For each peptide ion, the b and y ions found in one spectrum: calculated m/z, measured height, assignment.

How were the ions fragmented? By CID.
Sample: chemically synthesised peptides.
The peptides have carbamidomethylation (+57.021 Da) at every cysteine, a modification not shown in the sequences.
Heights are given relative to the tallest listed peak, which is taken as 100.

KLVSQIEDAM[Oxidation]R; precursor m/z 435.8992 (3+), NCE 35
161.581[0.1] (y2^2+);171.131[1.2] (b3^2+);175.119[5.0] (y1);197.099[1.9] (y3^2+);242.186[3.6] (b2);254.613[9.9] (y4^2+);
278.676[7.4] (b5^2+);319.134[19.0] (y5^2+);322.154[9.2] (y2);335.218[30.5] (b6^2+);341.255[19.1] (b3);375.676[26.5] (y6^2+);
393.191[14.4] (y3);399.740[75.6] (b7^2+);428.287[4.9] (b4);439.705[0.4] (y7^2+);457.253[14.3] (b8^2+);483.221[21.5] (y8^2+);
492.772[6.6] (b9^2+);508.218[100.0] (y4);532.756[7.0] (y9^2+);556.345[79.6] (b5);566.289[5.6] (b10^2+);589.298[5.7] (y10^2+);
637.261[76.9] (y5);669.429[33.0] (b6);750.345[8.7] (y6);798.472[4.9] (b7);878.404[0.1] (y7);913.499[0.7] (b8);
965.436[0.1] (y8);984.536[0.1] (b9)

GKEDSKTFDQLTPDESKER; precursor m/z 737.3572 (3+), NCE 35
259.116[1.0] (b5^2+);260.148[0.2] (y4^2+);304.162[0.7] (y2);315.166[2.5] (b3);323.164[0.1] (b6^2+);324.669[0.9] (y5^2+);
373.688[0.4] (b7^2+);382.183[1.1] (y6^2+);430.193[5.6] (b4);430.709[23.7] (y7^2+);432.257[1.5] (y3);447.222[0.3] (b8^2+);
481.233[9.4] (y8^2+);504.735[3.1] (b9^2+);517.225[3.1] (b5);519.289[7.2] (y4);568.765[3.9] (b10^2+);601.804[9.7] (y10^2+);
625.307[9.6] (b11^2+);645.320[5.9] (b6);648.331[12.0] (y5);659.318[5.4] (y11^2+);675.830[25.0] (b12^2+);724.357[2.3] (b13^2+);
746.368[3.1] (b7);763.358[7.4] (y6);781.870[3.9] (b14^2+);783.376[7.3] (y13^2+);846.392[3.7] (b15^2+);847.423[12.8] (y14^2+);
860.411[100.0] (y7);889.908[1.1] (b16^2+);890.939[14.8] (y15^2+);893.436[3.0] (b8);948.453[15.6] (y16^2+);953.955[1.0] (b17^2+);
961.458[27.9] (y8);1008.463[13.2] (b9);1012.974[33.3] (y17^2+);1018.476[5.6] (b18^2+);1074.543[5.0] (y9);1136.522[2.5] (b10);
1202.601[2.8] (y10);1249.606[5.3] (b11);1317.628[0.7] (y11);1350.654[6.4] (b12);1464.697[0.1] (y12);1562.733[0.2] (b14);
1565.744[0.2] (y13)

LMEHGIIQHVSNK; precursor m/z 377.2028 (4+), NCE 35
131.081[0.1] (y2^2+);147.113[1.0] (y1);174.598[0.1] (y3^2+);195.443[0.3] (y5^3+);224.132[0.7] (y4^2+);245.132[6.4] (b2);
256.120[3.6] (b4^2+);261.156[2.4] (y2);275.824[0.6] (y7^3+);284.631[0.7] (b5^2+);292.661[3.5] (y5^2+);313.519[0.3] (y8^3+);
341.173[0.9] (b6^2+);348.188[12.0] (y3);353.852[8.8] (b9^3+);356.690[2.9] (y6^2+);386.874[3.4] (b10^3+);413.233[9.6] (y7^2+);
415.885[89.3] (b11^3+);421.226[100.0] (y11^3+);447.256[8.2] (y4);453.899[7.9] (b12^3+);461.744[0.9] (b8^2+);469.775[2.3] (y8^2+);
498.285[19.4] (y9^2+);511.233[0.8] (b4);530.274[7.5] (b9^2+);566.815[13.9] (y10^2+);568.255[3.6] (b5);579.808[0.2] (b10^2+);
584.315[4.6] (y5);631.336[1.9] (y11^2+);680.346[0.4] (b12^2+);681.339[1.0] (b6);712.374[0.7] (y6);794.423[0.3] (b7);
825.458[0.3] (y7);922.482[0.4] (b8);938.542[0.1] (y8);995.563[0.1] (y9)

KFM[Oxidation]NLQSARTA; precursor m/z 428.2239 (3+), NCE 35
138.589[0.1] (b2^2+);174.106[0.1] (y3^2+);191.103[1.2] (y2);209.624[1.4] (y4^2+);212.107[0.5] (b3^2+);269.128[2.0] (b4^2+);
276.171[1.9] (b2);347.204[7.0] (y3);373.711[7.0] (y7^2+);389.699[75.5] (b6^2+);418.241[28.3] (y4);423.206[0.1] (b3);
430.733[4.2] (y8^2+);433.215[21.1] (b7^2+);468.734[2.6] (b8^2+);504.251[3.3] (y9^2+);505.273[100.0] (y5);537.249[31.5] (b4);
546.785[2.3] (b9^2+);577.785[3.3] (y10^2+);597.308[24.4] (b10^2+);633.331[21.8] (y6);650.333[22.0] (b5);746.416[0.1] (y7);
778.392[4.4] (b6);860.458[0.1] (y8);865.424[0.1] (b7);936.461[0.1] (b8)

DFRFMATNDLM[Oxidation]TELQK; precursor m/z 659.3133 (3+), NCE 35
210.106[0.6] (b3^2+);259.153[2.1] (y4^2+);263.103[5.0] (b2);275.171[4.5] (y2);349.160[1.6] (b5^2+);383.194[7.8] (y6^2+);
388.255[14.0] (y3);419.204[7.0] (b3);435.202[7.2] (b7^2+);439.736[16.3] (y7^2+);492.224[8.5] (b8^2+);497.250[7.1] (y8^2+);
517.298[23.2] (y4);549.737[38.1] (b9^2+);554.271[18.9] (y9^2+);566.272[15.8] (b4);604.795[16.4] (y10^2+);606.279[56.0] (b10^2+);
618.346[42.8] (y5);640.314[100.0] (y11^2+);679.797[17.0] (b11^2+);697.313[21.8] (b5);705.834[5.7] (y12^2+);730.321[22.2] (b12^2+);
765.381[67.6] (y6);768.350[32.6] (b6);779.368[10.0] (y13^2+);794.842[34.6] (b13^2+);851.384[41.9] (b14^2+);857.419[19.6] (y14^2+);
869.397[19.9] (b7);878.465[17.7] (y7);915.413[67.7] (b15^2+);983.440[8.2] (b8);993.492[11.4] (y8);1098.467[13.8] (b9);
1107.535[5.3] (y9);1208.583[0.6] (y10);1211.551[3.3] (b10);1358.587[1.3] (b11);1701.761[0.4] (b14)

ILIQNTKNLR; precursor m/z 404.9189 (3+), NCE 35
175.119[0.2] (y1);201.627[0.2] (y3^2+);227.175[19.1] (b2);288.203[0.2] (y2);316.198[0.1] (y5^2+);340.259[0.7] (b3);
373.219[1.1] (y6^2+);402.246[0.1] (y3);437.249[7.0] (y7^2+);463.277[0.1] (b8^2+);468.318[0.3] (b4);493.791[100.0] (y8^2+);
519.819[0.2] (b9^2+);530.341[0.1] (y4);550.333[19.7] (y9^2+);631.389[0.1] (y5);683.409[0.1] (b6);745.432[0.1] (y6);
873.490[0.1] (y7);925.547[0.1] (b8)

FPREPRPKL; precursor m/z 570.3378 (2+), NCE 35
245.128[1.8] (b2);257.179[0.7] (y4^2+);260.197[1.1] (y2);314.166[0.6] (b5^2+);357.250[9.7] (y3);370.227[1.7] (y6^2+);
392.217[18.8] (b6^2+);401.230[10.6] (b3);448.277[11.9] (y7^2+);504.791[100.0] (b8^2+);530.272[87.4] (b4);610.404[96.7] (y5);
627.325[0.6] (b5);739.446[6.6] (y6);783.426[10.7] (b6);880.479[0.8] (b7);895.547[1.0] (y7);992.600[0.7] (y8);
1008.574[0.2] (b8)

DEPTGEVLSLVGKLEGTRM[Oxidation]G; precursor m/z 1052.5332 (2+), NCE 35
342.130[0.9] (b3);379.176[2.0] (y3);443.177[0.5] (b4);480.223[2.6] (y4);500.199[2.5] (b5);532.282[0.8] (y10^2+);
537.245[20.6] (y5);629.241[7.3] (b6);632.340[0.7] (y12^2+);663.351[1.0] (b13^2+);666.288[14.8] (y6);688.882[2.2] (y13^2+);
728.310[8.2] (b7);738.416[7.3] (y14^2+);779.372[22.0] (y7);784.414[2.6] (b15^2+);802.937[2.9] (y15^2+);831.448[9.3] (y16^2+);
841.394[11.3] (b8);863.449[4.1] (b17^2+);907.467[13.5] (y8);928.426[8.0] (b9);930.498[100.0] (y18^2+);941.499[14.6] (b18^2+);
964.488[67.1] (y9);995.020[98.7] (y19^2+);1015.017[18.3] (b19^2+);1041.510[4.2] (b10);1063.556[19.5] (y10);1140.578[13.9] (b11);
1176.641[14.6] (y11);1197.600[3.4] (b12);1263.673[36.1] (y12);1325.695[2.9] (b13);1376.757[27.8] (y13);1438.779[8.7] (b14);
1475.825[10.1] (y14);1567.821[12.2] (b15);1604.868[2.2] (y15);1624.843[0.7] (b16);1661.889[2.5] (y16);1725.891[1.6] (b17);
1762.937[0.9] (y17);1859.990[0.5] (y18);1881.992[0.3] (b18)

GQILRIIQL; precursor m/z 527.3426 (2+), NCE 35
186.087[4.4] (b2);260.160[15.9] (y2);299.171[4.5] (b3);321.719[0.1] (y5^2+);341.224[0.4] (b6^2+);373.245[5.0] (y3);
378.261[0.3] (y6^2+);397.766[4.9] (b7^2+);412.255[3.1] (b4);434.803[1.7] (y7^2+);461.795[100.0] (b8^2+);486.329[2.6] (y4);
498.832[7.0] (y8^2+);568.357[4.5] (b5);642.430[5.1] (y5);681.441[8.5] (b6);755.514[9.7] (y6);794.525[42.6] (b7);
868.598[7.1] (y7);922.583[5.2] (b8);996.656[0.1] (y8)

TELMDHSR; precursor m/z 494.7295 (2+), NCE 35
175.119[2.0] (y1);231.098[51.0] (b2);257.622[1.8] (y4^2+);262.151[9.1] (y2);323.142[3.6] (y5^2+);344.182[23.7] (b3);
364.158[3.7] (b6^2+);379.684[100.0] (y6^2+);399.210[33.5] (y3);407.674[0.2] (b7^2+);444.206[11.8] (y7^2+);475.222[3.2] (b4);
514.237[47.0] (y4);590.249[5.4] (b5);645.277[65.9] (y5);727.308[6.4] (b6);758.361[82.7] (y6);814.340[2.2] (b7);
887.404[1.3] (y7)

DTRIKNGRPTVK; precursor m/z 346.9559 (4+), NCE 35
147.113[20.4] (y1);174.118[1.3] (y3^2+);187.095[1.3] (b3^2+);205.459[1.0] (b5^3+);217.082[5.0] (b2);219.806[0.3] (y6^3+);
222.644[4.4] (y4^2+);246.181[6.3] (y2);262.480[1.3] (b7^3+);300.695[13.5] (y5^2+);307.685[22.9] (b5^2+);314.514[97.6] (b8^3+);
329.206[57.0] (y6^2+);338.214[38.5] (y9^3+);346.865[4.2] (b9^3+);347.229[4.2] (y3);364.706[11.9] (b6^2+);373.183[16.9] (b3);
380.548[12.8] (b10^3+);386.227[100.0] (y7^2+);390.247[48.0] (y10^3+);393.217[10.7] (b7^2+);413.570[63.1] (b11^3+);423.930[31.1] (y11^3+);
444.282[12.2] (y4);450.275[8.0] (y8^2+);471.267[5.8] (b8^2+);486.267[18.1] (b4);506.817[1.3] (y9^2+);570.318[11.1] (b10^2+);
584.867[0.8] (y10^2+);600.383[0.3] (y5);614.362[5.6] (b5);619.852[0.8] (b11^2+);657.404[0.3] (y6);771.447[0.4] (y7)

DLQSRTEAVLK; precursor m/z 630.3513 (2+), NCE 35
229.118[1.3] (b2);260.197[18.3] (y2);280.176[0.2] (y5^2+);300.659[0.1] (b5^2+);357.177[0.8] (b3);359.265[4.4] (y3);
408.751[0.1] (y7^2+);430.302[16.4] (y4);444.209[1.8] (b4);451.222[7.0] (b8^2+);452.267[0.8] (y8^2+);500.757[4.3] (b9^2+);
516.296[5.5] (y9^2+);557.299[5.1] (b10^2+);559.345[2.2] (y5);572.838[100.0] (y10^2+);600.310[4.3] (b5);660.393[5.4] (y6);
701.358[1.8] (b6);816.494[1.9] (y7);830.400[24.2] (b7);901.437[22.1] (b8);903.526[4.8] (y8);1000.506[84.0] (b9);
1031.584[2.5] (y9);1113.590[56.3] (b10)

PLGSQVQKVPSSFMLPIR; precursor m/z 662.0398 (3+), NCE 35
211.144[4.5] (b2);268.166[2.3] (b3);288.203[2.0] (y2);315.194[8.0] (y5^2+);355.198[2.6] (b4);385.256[16.9] (y3);
388.728[1.1] (y6^2+);419.743[6.5] (b8^2+);432.244[2.2] (y7^2+);469.277[53.1] (b9^2+);483.256[7.3] (b5);498.340[17.1] (y4);
517.803[11.0] (b10^2+);524.286[91.1] (y9^2+);561.319[7.2] (b11^2+);573.821[14.3] (y10^2+);582.325[17.8] (b6);604.835[11.5] (b12^2+);
629.380[24.9] (y5);637.868[15.7] (y11^2+);678.370[6.1] (b13^2+);701.897[7.0] (y12^2+);710.383[24.6] (b7);751.432[10.9] (y13^2+);
776.449[12.6] (y6);800.432[12.8] (b15^2+);815.461[8.6] (y14^2+);838.478[24.1] (b8);858.977[4.7] (y15^2+);863.481[20.8] (y7);
905.500[11.6] (b17^2+);937.547[42.5] (b9);944.030[8.3] (y17^2+);950.513[17.0] (y8);1034.599[1.4] (b10);1047.566[100.0] (y9);
1121.631[0.5] (b11);1146.634[3.3] (y10);1208.663[0.8] (b12);1274.729[0.5] (y11);1355.732[0.1] (b13);1402.787[0.1] (y12);
1599.856[0.2] (b15)

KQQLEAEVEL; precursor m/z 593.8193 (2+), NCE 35
257.161[0.9] (b2);261.145[10.4] (y2);314.177[0.5] (b5^2+);360.213[7.6] (y3);385.219[2.5] (b3);414.217[2.6] (b7^2+);
463.751[20.8] (b8^2+);489.255[6.6] (y4);498.303[8.6] (b4);528.272[100.0] (b9^2+);560.293[9.7] (y5);627.346[17.2] (b5);
689.335[4.9] (y6);698.383[13.8] (b6);802.419[2.6] (y7);827.426[25.6] (b7);926.494[57.1] (b8);930.478[1.9] (y8);
1055.537[13.9] (b9);1058.536[4.0] (y9)